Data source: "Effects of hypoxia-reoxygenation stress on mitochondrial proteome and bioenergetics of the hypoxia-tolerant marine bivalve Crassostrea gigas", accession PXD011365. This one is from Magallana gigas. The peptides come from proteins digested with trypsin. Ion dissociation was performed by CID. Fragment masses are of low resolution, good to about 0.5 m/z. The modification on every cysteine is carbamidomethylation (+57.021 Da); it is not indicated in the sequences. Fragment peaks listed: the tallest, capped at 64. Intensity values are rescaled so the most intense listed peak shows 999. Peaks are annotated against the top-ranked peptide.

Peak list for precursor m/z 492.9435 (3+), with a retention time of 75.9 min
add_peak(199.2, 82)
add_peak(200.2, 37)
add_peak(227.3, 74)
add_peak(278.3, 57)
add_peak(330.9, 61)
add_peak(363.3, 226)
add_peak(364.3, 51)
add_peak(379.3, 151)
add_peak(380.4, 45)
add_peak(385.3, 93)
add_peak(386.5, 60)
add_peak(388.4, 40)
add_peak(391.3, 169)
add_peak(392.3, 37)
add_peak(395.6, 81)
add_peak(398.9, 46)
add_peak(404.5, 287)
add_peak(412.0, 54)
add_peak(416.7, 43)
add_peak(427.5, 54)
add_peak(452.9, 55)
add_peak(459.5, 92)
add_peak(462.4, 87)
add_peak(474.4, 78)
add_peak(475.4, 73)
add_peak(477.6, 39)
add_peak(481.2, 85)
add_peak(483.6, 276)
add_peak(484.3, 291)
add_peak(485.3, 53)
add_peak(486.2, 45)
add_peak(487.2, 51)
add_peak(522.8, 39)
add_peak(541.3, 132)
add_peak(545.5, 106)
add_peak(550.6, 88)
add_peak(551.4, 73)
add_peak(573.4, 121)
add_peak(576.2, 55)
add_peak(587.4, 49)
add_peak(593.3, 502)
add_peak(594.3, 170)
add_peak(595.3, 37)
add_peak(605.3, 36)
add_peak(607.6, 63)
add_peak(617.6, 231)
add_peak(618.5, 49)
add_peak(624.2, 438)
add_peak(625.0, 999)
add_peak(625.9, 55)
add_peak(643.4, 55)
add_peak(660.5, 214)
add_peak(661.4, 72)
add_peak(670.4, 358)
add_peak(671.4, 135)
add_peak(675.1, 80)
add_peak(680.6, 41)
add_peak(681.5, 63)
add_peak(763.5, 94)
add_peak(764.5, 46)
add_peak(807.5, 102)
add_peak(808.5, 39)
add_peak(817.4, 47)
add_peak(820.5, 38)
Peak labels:
- y6++, 330.9
- b3+, 385.3
- y3+, 388.4
- y7++, 404.5
- b8++, 452.9
- b4+, 484.3
- b4+ 13C, 485.3
- b5+, 541.3
- b10++, 545.5
- y5+, 573.4
- y6+, 660.5
- y6+ 13C, 661.4
- b6+, 670.4
- b6+ 13C, 671.4
- y7+, 807.5
- y7+ 13C, 808.5
- b7+, 817.4
Putative peptide: RDLVGEFSNAIKK
Probability: 0.99
Modifications: none | Chemical formula: C65H109N19O20 | Explained intensity: 29% | Bonds covered: 7 of 12 | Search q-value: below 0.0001 | Observed mass: 1475.809 Da | Residues the ladder does not order: R1-L3, N9-A10, I11-K13